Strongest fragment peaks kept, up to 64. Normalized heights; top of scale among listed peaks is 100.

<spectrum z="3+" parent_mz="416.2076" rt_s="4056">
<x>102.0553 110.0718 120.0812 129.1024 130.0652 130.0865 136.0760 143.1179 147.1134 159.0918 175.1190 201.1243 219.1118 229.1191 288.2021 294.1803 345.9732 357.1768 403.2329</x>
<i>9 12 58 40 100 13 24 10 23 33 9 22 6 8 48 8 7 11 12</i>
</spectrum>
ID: LSEDNVWDIR
Confidence: 90%
Other candidates: none
Error: +1.6 ppm | Taxon: Streptococcus mutans
Identified fragments: y1 175.1190; y2 288.2021; y3 403.2329; b2 201.1243; imm E 102.0553; imm W 159.0918

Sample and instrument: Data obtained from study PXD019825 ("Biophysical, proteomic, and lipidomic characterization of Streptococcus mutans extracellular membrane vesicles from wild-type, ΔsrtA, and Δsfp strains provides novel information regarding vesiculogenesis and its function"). In terms of species, the sample is from Streptococcus mutans serotype C. Sample details: material: cytoplasmic membrane; medium: Terleckyj defined medium; genotype: srtA deletion. Cleaved with trypsin. Acquisition was done on Q Exactive HF.